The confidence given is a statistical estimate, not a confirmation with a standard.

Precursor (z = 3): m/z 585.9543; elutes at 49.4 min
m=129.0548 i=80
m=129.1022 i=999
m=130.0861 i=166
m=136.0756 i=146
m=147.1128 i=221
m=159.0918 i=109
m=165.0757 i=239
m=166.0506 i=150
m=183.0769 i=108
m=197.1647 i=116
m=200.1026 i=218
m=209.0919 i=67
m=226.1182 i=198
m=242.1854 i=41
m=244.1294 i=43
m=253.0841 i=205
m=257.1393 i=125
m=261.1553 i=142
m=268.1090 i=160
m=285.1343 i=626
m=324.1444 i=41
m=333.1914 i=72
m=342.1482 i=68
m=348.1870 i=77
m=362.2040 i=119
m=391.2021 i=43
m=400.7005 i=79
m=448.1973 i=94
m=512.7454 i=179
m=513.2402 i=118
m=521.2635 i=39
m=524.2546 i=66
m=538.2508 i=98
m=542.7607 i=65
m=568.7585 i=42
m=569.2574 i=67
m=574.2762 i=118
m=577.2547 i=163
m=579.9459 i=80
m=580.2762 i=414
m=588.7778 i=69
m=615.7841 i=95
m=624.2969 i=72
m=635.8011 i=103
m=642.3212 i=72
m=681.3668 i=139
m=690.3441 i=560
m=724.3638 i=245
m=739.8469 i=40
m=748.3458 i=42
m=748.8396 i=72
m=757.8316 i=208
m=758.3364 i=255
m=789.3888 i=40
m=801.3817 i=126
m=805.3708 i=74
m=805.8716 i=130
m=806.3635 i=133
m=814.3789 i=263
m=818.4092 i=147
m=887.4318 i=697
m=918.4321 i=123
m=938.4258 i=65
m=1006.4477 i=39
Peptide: KLDEWHEHTAFTNK (almost certain)
Molecular formula: C79H114N22O24
Precursor error: +2.0 ppm
Matched intensity: 45%
Protein: Cap-specific mRNA (nucleoside-2'-O-)-methyltransferase 2 (CMTR2, Q8IYT2)
Protein positions: 81-94
Neutral mass: 1754.841 Da
Order not fixed by the main ion series: D3-E4, H6-E7
Explained peaks:
129.1022: y1-H2O
130.0861: y1-NH3
147.1128: y1
159.0918: Imm-W
242.1854: b2
244.1294: y2-NH3
261.1553: y2
362.2040: y3
400.7005: y7-H2O++
538.2508: b8++
542.7607: y9++
579.9459: prec-H2O+++
580.2762: prec-NH3+++
588.7778: b9++
615.7841: b10-NH3++
624.2969: b10++
635.8011: y10++
681.3668: y6
739.8469: b12-NH3++
748.3458: b12++
748.8396: y12-H2O++
757.8316: y12++
758.3364: y12++ iso1
801.3817: y7-NH3
805.3708: b13++
805.8716: y13-NH3++
814.3789: y13++
818.4092: y7
938.4258: b7

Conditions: Sample from Homo sapiens. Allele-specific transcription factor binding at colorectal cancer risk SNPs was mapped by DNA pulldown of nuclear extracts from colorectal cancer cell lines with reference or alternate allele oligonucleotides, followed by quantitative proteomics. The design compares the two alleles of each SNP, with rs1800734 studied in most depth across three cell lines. Conditions of this sample: strain: LoVo. Protein digestion was performed with trypsin. Fragmentation type: HCD.